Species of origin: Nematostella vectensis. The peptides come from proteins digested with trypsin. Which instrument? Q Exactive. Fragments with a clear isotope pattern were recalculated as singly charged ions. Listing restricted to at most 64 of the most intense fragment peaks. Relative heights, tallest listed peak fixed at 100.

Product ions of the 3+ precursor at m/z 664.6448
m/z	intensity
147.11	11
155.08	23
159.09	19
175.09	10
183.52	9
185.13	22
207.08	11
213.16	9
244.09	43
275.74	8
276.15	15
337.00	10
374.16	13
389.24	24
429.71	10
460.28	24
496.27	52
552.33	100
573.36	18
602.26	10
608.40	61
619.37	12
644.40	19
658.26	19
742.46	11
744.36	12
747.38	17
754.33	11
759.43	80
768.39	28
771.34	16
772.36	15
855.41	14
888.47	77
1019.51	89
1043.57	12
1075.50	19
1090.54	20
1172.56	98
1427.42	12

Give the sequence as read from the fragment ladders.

The precursor at m/z 664.6448 with charge 3+ has a neutral mass of 1990.913 Da.

Stepping through the y ions from the C-terminus, beginning from water plus a proton (19.018):
y1 147.11: +128.09 = K
y2 276.15: +129.04 = E
y3 389.24: +113.09 = L/I
y4 460.28: +71.04 = A
y5 573.36: +113.08 = L/I
y6 644.40: +71.04 = A
y7 759.43: +115.03 = D
y8 888.47: +129.04 = E
y9 1019.51: +131.04 = M
y10 1090.54: +71.03 = A
From the last y ion up to MH+: 901.38 = residues left unassigned

b ladder, starting at 1.007 for a proton, read from the N-terminus:
b2 244.09: +243.08 = a mass that would fit D + Q, or E + N, or G + W
b? 658.26: +414.17 = residues left unassigned
b? 771.34: +113.08 = L/I

The complement of y 1090.54 lies 131.05 from b 771.34: M

What the steps support is <gap 243.08><gap 414.17>LMAMEDALALEK; they leave the rest open. I and L are not distinguished.

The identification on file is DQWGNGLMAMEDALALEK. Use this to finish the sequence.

243.08 Da is DQ, whose residues add up to 243.086.
414.17 Da is WGNG, whose residues add up to 414.165.
Peptide mass: 1990.913 Da (calculated).

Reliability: 0.99
Annotated peaks: 147.11 is y1+ | 276.15 is y2+ | 389.24 is y3+ | 460.28 is y4+ | 573.36 is y5+ | 644.40 is y6+ | 759.43 is y7+ | 888.47 is y8+ | 1019.51 is y9+ | 1090.54 is y10+ | 244.09 is b2+ | 658.26 is b6+ | 771.34 is b7+ | 185.13 is int. AL | 159.09 is Imm-W